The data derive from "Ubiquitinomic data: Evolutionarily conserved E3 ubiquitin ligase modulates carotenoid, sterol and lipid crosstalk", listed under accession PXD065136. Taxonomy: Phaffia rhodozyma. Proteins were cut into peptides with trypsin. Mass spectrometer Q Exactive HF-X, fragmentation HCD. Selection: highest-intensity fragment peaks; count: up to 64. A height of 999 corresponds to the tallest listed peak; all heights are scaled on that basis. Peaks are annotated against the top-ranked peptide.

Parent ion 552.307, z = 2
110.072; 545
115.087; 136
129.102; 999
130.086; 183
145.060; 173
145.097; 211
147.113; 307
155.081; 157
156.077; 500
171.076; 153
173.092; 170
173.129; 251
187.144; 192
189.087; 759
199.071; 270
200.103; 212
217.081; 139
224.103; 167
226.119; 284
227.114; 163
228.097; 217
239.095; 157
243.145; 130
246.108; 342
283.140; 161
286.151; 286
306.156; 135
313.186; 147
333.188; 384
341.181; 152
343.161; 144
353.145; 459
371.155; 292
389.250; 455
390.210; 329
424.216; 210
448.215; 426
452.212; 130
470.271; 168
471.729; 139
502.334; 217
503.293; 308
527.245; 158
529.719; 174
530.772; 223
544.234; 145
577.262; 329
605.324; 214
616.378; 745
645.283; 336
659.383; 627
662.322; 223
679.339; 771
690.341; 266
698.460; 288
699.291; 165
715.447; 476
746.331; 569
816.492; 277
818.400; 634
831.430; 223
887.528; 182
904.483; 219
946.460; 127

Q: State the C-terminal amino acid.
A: Residue: lysine (K).

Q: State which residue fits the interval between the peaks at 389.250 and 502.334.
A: The gap equals 113.084 and corresponds to leucine or isoleucine (L/I), which has a residue mass of 113.084.

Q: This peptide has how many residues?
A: 9 residues.

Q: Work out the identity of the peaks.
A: 147.113 -> y1; 389.250 -> y2; 502.334 -> y3; 616.378 -> y4; 715.447 -> y5; 816.492 -> y6; 887.528 -> y7; 217.081 -> b2; 129.102 -> y1-H2O; 130.086 -> y1-NH3; 199.071 -> b2-H2O; 371.155 -> b4-H2O; 189.087 -> a2; 470.271 -> int NLK(+114.04)

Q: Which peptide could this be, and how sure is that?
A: ESATVNLK(+114.04)K - 99%

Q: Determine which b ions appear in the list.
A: b2.